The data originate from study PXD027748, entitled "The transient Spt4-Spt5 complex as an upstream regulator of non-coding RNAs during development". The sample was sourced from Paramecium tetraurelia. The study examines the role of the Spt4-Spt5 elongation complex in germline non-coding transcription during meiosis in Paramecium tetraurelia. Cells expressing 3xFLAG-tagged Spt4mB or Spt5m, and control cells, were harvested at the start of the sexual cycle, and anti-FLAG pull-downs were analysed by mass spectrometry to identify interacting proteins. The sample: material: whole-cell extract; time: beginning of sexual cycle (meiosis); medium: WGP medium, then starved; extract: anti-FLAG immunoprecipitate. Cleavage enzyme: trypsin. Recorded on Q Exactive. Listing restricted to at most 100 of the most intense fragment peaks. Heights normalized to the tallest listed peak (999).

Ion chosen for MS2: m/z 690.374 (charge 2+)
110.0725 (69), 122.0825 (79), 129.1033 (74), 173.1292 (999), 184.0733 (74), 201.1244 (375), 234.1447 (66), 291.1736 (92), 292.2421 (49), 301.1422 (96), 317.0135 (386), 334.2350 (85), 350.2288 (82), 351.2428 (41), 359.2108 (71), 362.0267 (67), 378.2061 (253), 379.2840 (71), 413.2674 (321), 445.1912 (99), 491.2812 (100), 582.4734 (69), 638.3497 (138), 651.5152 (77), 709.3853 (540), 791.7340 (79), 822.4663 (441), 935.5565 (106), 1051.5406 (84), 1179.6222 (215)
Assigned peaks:
- y2 +SK, 234.1447
- y5 +LSG, 491.2812
- y6 +F, 638.3497
- y7 +A, 709.3853
- y8 +I, 822.4663
- y9 +L, 935.5565
- y11 +ED, 1179.6222
- b2 +SL, 201.1244
- b4 +ED, 445.1912
- y1-18, 129.1033
- a2, 173.1292
Proposed peptide: SLEDLIAFLSGSK, 99%
Modifications: none
Chemical formula: C62H102N14O21
Monoisotopic mass: 1378.7344 Da
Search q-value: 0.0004
Measured neutral mass: 1378.733 Da
Order not shown by the fragments: S1-L2, E3-D4, L9-G11, S12-K13